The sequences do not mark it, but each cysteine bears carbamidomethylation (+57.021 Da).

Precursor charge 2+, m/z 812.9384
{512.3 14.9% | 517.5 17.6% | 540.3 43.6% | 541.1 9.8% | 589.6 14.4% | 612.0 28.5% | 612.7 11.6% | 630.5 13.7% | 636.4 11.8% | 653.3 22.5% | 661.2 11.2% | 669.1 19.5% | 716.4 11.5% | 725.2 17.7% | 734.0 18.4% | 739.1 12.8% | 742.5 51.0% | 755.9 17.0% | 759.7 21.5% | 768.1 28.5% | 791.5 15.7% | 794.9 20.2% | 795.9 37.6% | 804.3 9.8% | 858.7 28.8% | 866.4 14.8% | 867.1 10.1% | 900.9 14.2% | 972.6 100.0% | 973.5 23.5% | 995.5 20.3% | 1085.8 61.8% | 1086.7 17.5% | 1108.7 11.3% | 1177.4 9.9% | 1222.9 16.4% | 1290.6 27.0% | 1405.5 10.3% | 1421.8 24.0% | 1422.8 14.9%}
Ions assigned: y5 = 517.5; y6 +L = 630.5; y7 +E = 759.7; y8 +V = 858.7; y9 +N = 972.6; y10 +I = 1085.8; y11 +H = 1222.9; y11^2 = 612.0; y12^2 +N = 669.1; y13^2 +F = 742.5; b4 = 540.3; b5 +I = 653.3; b7 +NV = 866.4; b8 +E = 995.5; b9 +L = 1108.7; b12 +SLL = 1421.8; b5-NH3 = 636.4; b11-H2O = 1290.6; a4 = 512.3; p-H2O^2 = 804.3; y9 13C = 973.5; y10 13C = 1086.7; b12 13C = 1422.8
Peptide: [Delta:H(2)C(2)]-DFNHINVELSLLGK 85%
Calculated monoisotopic mass: 1623.8621 Da | Share of listed intensity explained: 69% | Cleavages seen: 10 of 13 | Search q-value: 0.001 | From protein: Large ribosomal subunit protein uL6 (RPL9, P32969) | Position in protein: 37-50 | Protein's organism: Homo sapiens | Order not shown by the fragments: S10-L12, G13-K14

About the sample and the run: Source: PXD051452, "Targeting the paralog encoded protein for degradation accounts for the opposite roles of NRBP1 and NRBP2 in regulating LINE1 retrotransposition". The sample was obtained from Homo sapiens. Proteolysis was carried out with trypsin. Low-resolution MS/MS; allow 0.5 m/z on fragment masses.